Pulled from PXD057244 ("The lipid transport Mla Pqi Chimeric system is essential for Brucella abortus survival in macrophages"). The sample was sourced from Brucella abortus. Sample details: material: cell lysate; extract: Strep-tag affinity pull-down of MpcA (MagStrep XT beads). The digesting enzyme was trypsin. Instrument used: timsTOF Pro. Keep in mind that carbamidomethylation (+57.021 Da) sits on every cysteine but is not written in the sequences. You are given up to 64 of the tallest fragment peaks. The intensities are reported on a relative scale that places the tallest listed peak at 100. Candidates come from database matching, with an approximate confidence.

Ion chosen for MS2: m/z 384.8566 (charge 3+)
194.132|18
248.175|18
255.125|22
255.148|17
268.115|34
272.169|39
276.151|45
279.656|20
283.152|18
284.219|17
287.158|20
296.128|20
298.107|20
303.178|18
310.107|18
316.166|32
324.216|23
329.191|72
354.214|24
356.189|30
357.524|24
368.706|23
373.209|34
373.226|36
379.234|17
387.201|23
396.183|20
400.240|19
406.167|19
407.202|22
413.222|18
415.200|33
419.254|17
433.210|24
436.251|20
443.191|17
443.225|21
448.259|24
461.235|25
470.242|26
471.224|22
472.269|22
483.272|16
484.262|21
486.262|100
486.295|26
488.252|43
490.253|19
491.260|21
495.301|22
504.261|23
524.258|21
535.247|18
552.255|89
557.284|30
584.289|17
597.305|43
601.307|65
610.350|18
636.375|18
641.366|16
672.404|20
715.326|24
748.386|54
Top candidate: M[Oxidation]EKFPMTPR (high)
Modifications: oxidation on M1; Molecular formula: C50H81N13O14S2; Mass error: +1.1 ppm; Explained intensity: 27%; Backbone bonds with an ion: 5 of 8; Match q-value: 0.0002; Precursor neutral mass: 1151.548 Da
Fragment annotation: [(255.148, "y2-NH3"), (268.115, "b4-NH3^2"), (272.169, "y2"), (356.189, "y3-NH3"), (373.226, "y3"), (488.252, "b4-CH4SO"), (504.261, "y4"), (524.258, "a4"), (552.255, "b4"), (584.289, "y5-NH3"), (601.307, "y5"), (748.386, "y6")]